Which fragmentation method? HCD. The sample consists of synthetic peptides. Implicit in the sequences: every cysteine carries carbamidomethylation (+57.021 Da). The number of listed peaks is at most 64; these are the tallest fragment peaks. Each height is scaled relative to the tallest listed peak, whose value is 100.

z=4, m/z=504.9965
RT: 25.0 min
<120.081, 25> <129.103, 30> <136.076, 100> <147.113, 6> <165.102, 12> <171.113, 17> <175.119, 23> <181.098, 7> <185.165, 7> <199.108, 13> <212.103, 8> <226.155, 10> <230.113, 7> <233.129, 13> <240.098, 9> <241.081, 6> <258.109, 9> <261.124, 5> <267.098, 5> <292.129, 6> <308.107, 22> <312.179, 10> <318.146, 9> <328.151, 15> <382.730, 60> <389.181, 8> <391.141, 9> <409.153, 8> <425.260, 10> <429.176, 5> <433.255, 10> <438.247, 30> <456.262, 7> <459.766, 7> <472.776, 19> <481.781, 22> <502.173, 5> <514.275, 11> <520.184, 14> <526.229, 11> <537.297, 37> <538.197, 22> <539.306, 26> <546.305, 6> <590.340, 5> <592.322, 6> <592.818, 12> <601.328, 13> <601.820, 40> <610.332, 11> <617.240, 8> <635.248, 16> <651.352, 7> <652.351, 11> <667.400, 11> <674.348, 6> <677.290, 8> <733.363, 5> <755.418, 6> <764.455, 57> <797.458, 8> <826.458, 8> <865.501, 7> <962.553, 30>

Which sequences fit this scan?
FCTEPYQEPTPKNLHR
Posterior probability: 99%

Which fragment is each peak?
- 136.076: imm(Y)
- 382.730: y6²⁺
- 764.455: y6
- 601.820: y10-NH3²⁺
- 537.297: y9-H2O²⁺
- 962.553: y8
- 539.306: y4
- 120.081: imm(F)
- 175.119: y1
- 481.781: y8²⁺
- 538.197: b4
- 308.107: b2
- 472.776: y8-H2O²⁺
- 171.113: int PT-CO
- 635.248: b5
- 328.151: int TEP
- 520.184: b4-H2O
- 601.328: y10-H2O²⁺
- 199.108: int PT
- 233.129: int PY-CO
- 610.332: y10²⁺
- 667.400: y5
- 433.255: y7²⁺
- 226.155: int PK
- 312.179: y2
- 425.260: y3
- 258.109: int QE
- 391.141: b3-H2O
- 240.098: int QE-H2O
- 409.153: b3
- 617.240: b5-H2O
- 389.181: int PYQ
- 230.113: int QE-CO
- 181.098: int PT-H2O
- 865.501: y7
- 546.305: y9²⁺
- 292.129: int YQ
- 261.124: int PY
- 590.340: int PKNLH

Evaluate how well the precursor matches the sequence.
The theoretical value, m/z 504.9954, yields a relative error of +2.3 ppm.

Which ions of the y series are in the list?
y1, y2, y3, y4, y5, y6, y7, y8, y9 and y10.

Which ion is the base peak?
It is imm(Y) at m/z 136.076: the immonium ion of tyrosine.